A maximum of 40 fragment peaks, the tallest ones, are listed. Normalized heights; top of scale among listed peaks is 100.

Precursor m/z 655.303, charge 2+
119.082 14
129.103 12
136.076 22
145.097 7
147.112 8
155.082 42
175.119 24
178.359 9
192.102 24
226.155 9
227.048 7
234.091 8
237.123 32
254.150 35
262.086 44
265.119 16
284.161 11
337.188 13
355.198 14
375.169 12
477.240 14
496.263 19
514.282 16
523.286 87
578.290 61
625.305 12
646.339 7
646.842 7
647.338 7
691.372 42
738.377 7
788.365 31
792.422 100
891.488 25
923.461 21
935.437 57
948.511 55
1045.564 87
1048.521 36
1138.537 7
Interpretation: TC[Carbamidomethyl]IFYESPHR
Confidence in the match: 0.99
Alternatives: none found
PTMs: carbamidomethylation on C2; Calculated mass: 1308.5921 Da; Explained intensity: 25%; Cleavages seen: 6 of 9; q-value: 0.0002; Source protein: Ribosomal RNA small subunit methyltransferase I (rsmI, Q9KUD9); Location: 165-174; Measured neutral mass: 1308.591 Da; Residues whose order the peaks leave open: T1-C2, S7-H9
Labelled peaks:
119.082 14 <?>
129.103 12 <?>
136.076 22 <imm Y>
145.097 7 <?>
147.112 8 <?>
155.082 42 <?>
175.119 24 <y1>
178.359 9 <?>
192.102 24 <?>
226.155 9 <?>
227.048 7 <?>
234.091 8 <a2>
237.123 32 <?>
254.150 35 <?>
262.086 44 <b2>
265.119 16 <?>
284.161 11 <?>
337.188 13 <?>
355.198 14 <?>
375.169 12 <b3>
477.240 14 <?>
496.263 19 <y4>
514.282 16 <?>
523.286 87 <?>
578.290 61 <?>
625.305 12 <y5>
646.339 7 <?>
646.842 7 <?>
647.338 7 <?>
691.372 42 <?>
738.377 7 <?>
788.365 31 <y6>
792.422 100 <?>
891.488 25 <?>
923.461 21 <?>
935.437 57 <y7>
948.511 55 <?>
1045.564 87 <?>
1048.521 36 <y8>
1138.537 7 <?>
Further peaks fit a co-eluting peptide: YTPGVTLTTNSR [z=2] - 265.119: b2 | 477.240: y4 | 578.290: y5 | 691.372: y6 | 792.422: y7 | 891.488: y8 | 948.511: y9 | 1045.564: y10

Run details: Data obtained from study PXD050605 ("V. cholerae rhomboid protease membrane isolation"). In terms of species, the sample is from Vibrio cholerae O1 biovar El Tor str. N16961. Sample conditions: strain: N16961; material: membrane fraction; fraction: gel band 10. Protein digestion was performed with trypsin. The instrument was Orbitrap Fusion Lumos.